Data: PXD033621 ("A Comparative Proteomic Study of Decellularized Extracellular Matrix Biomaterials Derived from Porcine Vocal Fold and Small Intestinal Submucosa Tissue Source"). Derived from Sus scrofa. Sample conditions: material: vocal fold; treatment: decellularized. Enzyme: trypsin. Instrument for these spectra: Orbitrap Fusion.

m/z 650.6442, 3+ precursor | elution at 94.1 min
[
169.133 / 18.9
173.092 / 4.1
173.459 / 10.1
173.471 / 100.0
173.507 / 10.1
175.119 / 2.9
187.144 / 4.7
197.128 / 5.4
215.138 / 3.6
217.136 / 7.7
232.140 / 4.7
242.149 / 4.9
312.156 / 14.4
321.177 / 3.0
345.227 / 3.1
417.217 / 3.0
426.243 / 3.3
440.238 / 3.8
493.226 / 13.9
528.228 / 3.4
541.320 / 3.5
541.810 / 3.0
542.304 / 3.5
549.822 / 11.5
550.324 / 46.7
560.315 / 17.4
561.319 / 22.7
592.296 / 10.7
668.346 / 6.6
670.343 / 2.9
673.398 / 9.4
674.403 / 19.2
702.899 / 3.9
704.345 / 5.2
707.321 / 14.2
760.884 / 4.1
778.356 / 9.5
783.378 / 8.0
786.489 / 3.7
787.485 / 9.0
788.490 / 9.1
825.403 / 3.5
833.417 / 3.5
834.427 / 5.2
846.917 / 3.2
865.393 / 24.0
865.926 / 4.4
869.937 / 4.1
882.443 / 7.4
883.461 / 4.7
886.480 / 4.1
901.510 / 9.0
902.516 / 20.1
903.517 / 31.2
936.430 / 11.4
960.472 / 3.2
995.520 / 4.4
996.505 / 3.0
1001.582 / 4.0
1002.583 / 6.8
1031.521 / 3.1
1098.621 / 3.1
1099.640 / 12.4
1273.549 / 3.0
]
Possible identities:
  LMATLFSSYASADVGDSSK: 99%
Modifications: none; Elemental formula: C84H132N20O31S; Precursor error: +1.0 ppm; Share of listed intensity explained: 17%; Bonds covered: 9 of 18; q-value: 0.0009; Observed mass: 1948.911 Da; Order not shown by the fragments: L1-T4, L5-F6, S7-Y9, G15-D16, S17-K19
Fragment matches: 321.177 y3 | 493.226 y5 | 592.296 y6 | 707.321 y7 | 778.356 y8 | 865.393 y9 | 936.430 y10 | 1273.549 y13 | 417.217 b4 | 833.417 b8-18 | 217.136 a2